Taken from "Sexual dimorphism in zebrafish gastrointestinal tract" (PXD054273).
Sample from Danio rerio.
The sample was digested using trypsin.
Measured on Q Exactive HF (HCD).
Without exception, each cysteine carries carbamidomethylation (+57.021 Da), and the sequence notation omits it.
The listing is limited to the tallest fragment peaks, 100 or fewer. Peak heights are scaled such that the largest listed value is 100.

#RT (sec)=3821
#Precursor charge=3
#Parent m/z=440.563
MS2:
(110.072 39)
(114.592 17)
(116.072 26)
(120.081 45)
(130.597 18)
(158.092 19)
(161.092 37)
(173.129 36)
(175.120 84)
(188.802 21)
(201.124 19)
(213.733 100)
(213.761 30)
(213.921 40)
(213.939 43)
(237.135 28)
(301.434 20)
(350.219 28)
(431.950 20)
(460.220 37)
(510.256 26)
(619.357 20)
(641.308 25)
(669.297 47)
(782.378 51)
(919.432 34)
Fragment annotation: {"y1 +R": 175.120, "y4 +FEW[Dioxidation]": 669.297, "y5 +L": 782.378, "y6 +H": 919.432, "y6²⁺": 460.220, "y1-NH3": 158.092, "a2": 161.092, "int VH": 237.135, "int IVH": 350.219, "imm(H)": 110.072, "imm(F)": 120.081}
Sequence: TSIVHLFEW[Dioxidation]R, uncertain